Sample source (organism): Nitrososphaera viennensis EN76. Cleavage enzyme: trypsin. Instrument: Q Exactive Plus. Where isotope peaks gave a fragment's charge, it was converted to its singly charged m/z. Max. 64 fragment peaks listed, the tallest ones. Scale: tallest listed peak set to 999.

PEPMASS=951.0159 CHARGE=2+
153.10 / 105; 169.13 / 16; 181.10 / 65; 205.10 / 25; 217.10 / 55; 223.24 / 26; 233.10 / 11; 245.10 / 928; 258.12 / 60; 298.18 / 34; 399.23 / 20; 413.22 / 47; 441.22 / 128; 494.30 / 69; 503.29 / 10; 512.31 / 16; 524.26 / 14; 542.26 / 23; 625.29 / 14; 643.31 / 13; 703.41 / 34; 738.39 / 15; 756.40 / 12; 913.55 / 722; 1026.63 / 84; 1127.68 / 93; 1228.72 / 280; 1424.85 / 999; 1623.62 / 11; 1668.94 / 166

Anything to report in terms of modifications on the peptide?
Yes, specifically oxidation on M4.

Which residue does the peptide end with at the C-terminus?
Arginine [R].

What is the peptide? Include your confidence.
TMPM[+15.9949]PVTTIPISITQVR [99%]

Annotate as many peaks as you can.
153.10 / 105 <?>; 169.13 / 16 <?>; 181.10 / 65 <?>; 205.10 / 25 <a2>; 217.10 / 55 <int(PM[+15.9949]-CO)>; 223.24 / 26 <?>; 233.10 / 11 <b2>; 245.10 / 928 <int(PM[+15.9949])>; 258.12 / 60 <?>; 298.18 / 34 <int(PVT)>; 399.23 / 20 <int(PVTT)>; 413.22 / 47 <?>; 441.22 / 128 <int(PM[+15.9949]PV)>; 494.30 / 69 <?>; 503.29 / 10 <y4>; 512.31 / 16 <int(PVTTI)>; 524.26 / 14 <?>; 542.26 / 23 <int(PM[+15.9949]PVT)>; 625.29 / 14 <?>; 643.31 / 13 <int(PM[+15.9949]PVTT)>; 703.41 / 34 <y6>; 738.39 / 15 <?>; 756.40 / 12 <?>; 913.55 / 722 <y8>; 1026.63 / 84 <y9>; 1127.68 / 93 <y10>; 1228.72 / 280 <y11>; 1424.85 / 999 <y13>; 1623.62 / 11 <?>; 1668.94 / 166 <y15>